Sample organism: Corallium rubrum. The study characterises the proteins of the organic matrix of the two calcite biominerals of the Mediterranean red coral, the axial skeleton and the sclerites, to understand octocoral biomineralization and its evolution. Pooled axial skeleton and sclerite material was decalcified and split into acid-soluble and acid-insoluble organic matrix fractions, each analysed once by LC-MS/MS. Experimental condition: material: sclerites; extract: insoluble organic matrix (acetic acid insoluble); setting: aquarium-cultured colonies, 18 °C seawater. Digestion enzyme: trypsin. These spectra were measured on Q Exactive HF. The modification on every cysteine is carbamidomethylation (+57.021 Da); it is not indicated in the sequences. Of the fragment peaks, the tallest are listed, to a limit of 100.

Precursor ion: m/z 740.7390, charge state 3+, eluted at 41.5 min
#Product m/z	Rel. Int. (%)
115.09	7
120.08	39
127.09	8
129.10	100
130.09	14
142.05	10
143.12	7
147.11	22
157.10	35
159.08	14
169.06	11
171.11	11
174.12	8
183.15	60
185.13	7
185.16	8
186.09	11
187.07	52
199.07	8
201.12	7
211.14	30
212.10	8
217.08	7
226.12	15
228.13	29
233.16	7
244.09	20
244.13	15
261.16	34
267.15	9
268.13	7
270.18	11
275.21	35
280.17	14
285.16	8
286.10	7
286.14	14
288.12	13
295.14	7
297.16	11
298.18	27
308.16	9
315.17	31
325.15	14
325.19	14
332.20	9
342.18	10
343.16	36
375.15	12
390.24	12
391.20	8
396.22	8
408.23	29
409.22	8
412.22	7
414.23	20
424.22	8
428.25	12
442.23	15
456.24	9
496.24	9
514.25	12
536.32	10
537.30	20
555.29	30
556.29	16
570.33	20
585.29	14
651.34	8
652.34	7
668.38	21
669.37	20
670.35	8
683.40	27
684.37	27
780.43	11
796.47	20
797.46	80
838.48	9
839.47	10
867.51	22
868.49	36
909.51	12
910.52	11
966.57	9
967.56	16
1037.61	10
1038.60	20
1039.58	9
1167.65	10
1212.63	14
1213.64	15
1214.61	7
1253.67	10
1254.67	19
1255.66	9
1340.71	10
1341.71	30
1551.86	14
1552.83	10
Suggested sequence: VGQGVINPLSSEAVALFFN[Deamidated]KK picked at isotope +1 (70%); or VGQ[Deamidated]GVINPLSSEAVALFFN[Deamidated]KK (10%); or VGQGVIN[Deamidated]PLSSEAVALFFN[Deamidated]KK (5%)
Source protein: Scleritin (I1VRM5)
Location: 37-57
Identified fragments (top candidate): 120.08 -> Imm-F; 129.10 -> a_2; 130.09 -> y_1-NH3; 147.11 -> y_1; 157.10 -> b_2; 267.15 -> b_3-H2O; 268.13 -> b_3-NH3; 270.18 -> int. GVI; 275.21 -> y_2; 280.17 -> int. PLS-H2O; 285.16 -> b_3; 288.12 -> int. SEA; 298.18 -> int. PLS; 325.15 -> b_4-NH3; 325.19 -> int. INP; 332.20 -> int. ALF; 342.18 -> b_4; 375.15 -> int. SSEA; 390.24 -> y_3; 391.20 -> int. FN[Deamidated]K; 412.22 -> int. NPLS; 424.22 -> b_5-NH3; 514.25 -> int. PLSSE; 536.32 -> b_6-H2O; 537.30 -> y_4; 585.29 -> int. PLSSEA; 651.34 -> b_7-NH3; 668.38 -> b_7; 684.37 -> y_5; 780.43 -> y_6-NH3; 797.46 -> y_6; 868.49 -> y_7; 967.56 -> y_8; 1038.60 -> y_9; 1167.65 -> y_10; 1254.67 -> y_11; 1341.71 -> y_12; 1551.86 -> y_14